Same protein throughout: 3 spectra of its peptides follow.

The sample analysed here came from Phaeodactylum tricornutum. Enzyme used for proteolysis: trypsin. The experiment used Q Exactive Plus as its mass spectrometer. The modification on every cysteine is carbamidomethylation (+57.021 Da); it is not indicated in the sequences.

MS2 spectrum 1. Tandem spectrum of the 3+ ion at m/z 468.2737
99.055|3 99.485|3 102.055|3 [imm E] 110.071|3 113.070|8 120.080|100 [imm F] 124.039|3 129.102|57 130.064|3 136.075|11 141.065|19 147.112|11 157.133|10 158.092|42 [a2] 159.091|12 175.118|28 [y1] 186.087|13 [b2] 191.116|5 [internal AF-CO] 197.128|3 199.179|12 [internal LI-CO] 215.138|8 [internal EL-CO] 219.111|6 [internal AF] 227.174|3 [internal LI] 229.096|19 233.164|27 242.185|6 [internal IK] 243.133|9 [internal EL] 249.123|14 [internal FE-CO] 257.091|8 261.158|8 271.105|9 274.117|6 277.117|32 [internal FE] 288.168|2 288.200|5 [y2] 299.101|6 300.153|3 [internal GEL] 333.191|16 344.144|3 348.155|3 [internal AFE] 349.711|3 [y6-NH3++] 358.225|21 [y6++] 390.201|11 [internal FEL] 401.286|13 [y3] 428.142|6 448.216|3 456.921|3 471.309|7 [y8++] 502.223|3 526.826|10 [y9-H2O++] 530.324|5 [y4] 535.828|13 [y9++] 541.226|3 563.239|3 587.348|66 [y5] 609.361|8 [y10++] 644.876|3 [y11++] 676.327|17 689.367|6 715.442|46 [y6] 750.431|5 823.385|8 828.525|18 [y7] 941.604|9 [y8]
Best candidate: NAFELIKGELLR 0.99

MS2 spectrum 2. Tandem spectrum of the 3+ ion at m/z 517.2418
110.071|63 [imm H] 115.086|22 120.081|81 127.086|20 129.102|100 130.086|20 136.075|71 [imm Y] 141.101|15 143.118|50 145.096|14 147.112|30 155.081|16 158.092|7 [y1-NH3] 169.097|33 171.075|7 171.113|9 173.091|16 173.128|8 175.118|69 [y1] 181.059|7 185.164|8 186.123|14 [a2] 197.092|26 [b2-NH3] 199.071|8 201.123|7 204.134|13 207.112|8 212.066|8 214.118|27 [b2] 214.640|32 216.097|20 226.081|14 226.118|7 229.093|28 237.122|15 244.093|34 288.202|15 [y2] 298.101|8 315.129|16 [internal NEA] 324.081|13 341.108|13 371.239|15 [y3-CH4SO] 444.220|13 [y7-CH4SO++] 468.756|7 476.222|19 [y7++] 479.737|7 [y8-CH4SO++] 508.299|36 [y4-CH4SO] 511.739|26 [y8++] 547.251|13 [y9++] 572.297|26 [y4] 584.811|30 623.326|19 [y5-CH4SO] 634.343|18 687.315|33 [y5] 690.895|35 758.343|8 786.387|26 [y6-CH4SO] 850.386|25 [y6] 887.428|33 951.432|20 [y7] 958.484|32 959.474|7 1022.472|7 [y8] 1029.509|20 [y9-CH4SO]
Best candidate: VNNEAATYDHM(ox)LR 0.99

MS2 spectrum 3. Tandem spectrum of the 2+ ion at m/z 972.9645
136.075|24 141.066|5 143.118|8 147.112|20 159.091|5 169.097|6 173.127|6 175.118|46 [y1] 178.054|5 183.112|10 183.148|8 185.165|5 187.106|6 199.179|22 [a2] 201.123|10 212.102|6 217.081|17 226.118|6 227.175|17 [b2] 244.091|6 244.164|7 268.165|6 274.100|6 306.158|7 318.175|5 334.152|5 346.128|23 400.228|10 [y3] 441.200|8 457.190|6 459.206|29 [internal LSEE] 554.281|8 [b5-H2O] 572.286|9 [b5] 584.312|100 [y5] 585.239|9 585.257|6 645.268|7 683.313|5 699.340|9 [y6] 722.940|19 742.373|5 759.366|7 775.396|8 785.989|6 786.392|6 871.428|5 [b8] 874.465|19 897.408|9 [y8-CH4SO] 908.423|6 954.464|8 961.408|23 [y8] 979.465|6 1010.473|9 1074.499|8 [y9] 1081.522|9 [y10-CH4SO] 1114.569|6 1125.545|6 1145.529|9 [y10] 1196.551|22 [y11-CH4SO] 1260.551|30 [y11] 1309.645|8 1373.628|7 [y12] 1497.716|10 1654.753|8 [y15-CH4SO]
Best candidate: ILSEEIDAIM(ox)DDPSPQR 0.99

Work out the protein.
Translocator of the inner chloroplast envelope membrane 110k (Tic110, B7GEF3).

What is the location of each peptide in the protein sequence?
VNNEAATYDHMLR (515-527), ILSEEIDAIMDDPSPQR (989-1005), NAFELIKGELLR (1084-1095).

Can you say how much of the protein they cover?
That is 42 of 1162 residues, so 4%.